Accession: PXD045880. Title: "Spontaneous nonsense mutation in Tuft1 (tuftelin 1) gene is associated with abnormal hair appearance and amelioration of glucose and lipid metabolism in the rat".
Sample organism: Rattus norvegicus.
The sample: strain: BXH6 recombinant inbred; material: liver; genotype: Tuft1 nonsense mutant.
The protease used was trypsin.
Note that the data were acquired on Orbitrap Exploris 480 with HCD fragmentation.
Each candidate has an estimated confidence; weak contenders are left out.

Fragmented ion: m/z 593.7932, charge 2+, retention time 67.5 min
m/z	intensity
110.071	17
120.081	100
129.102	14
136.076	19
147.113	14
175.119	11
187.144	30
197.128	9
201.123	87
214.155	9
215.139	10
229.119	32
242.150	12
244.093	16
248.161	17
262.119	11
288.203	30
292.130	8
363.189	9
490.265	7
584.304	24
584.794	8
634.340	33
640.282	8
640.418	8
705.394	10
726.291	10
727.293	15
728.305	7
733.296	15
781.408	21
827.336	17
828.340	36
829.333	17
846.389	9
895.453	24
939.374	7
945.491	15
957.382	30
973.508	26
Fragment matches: 120.081 is immonium F | 129.102 is y1-H2O | 147.113 is y1 | 248.161 is y2 | 292.130 is b3 | 363.189 is y3 | 634.340 is y6 | 781.408 is y7 | 895.453 is y8
Match: SGFNFGTIDTK
Chance of being right: 0.99
Molecular formula: C53H79N13O18; Monoisotopic mass: 1185.5666 Da; Intensity explained: 30%; Bonds covered: 6 of 10; Source protein: Nuclear pore complex protein Nup153 (Nup153, P49791); Location: 1039-1049; Organism: Rattus norvegicus; Observed mass: 1185.572 Da